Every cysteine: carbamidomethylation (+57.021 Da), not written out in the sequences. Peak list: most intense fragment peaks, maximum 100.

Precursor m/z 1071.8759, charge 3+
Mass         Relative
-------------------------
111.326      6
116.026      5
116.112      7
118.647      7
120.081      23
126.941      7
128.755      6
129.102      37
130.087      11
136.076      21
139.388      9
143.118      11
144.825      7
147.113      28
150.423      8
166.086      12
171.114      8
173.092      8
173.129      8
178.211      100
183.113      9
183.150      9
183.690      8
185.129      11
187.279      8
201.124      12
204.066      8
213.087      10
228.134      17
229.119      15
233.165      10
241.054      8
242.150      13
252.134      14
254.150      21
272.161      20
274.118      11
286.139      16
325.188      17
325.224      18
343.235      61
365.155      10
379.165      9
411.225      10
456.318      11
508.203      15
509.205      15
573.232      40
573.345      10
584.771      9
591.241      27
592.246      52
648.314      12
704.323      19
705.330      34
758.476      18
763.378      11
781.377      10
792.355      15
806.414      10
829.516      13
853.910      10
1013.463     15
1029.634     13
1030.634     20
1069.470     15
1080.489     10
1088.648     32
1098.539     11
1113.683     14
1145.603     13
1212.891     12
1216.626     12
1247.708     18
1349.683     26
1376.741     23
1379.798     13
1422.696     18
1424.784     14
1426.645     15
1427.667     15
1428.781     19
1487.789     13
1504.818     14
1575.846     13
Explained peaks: nothing assigned
Peptide call: unidentified

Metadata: Origin (species): Borreliella burgdorferi. Experimental condition: run type: fraction series; strain: B31-5A4; extract: total proteome, high pH reversed-phase fractionation; fraction: fraction 14.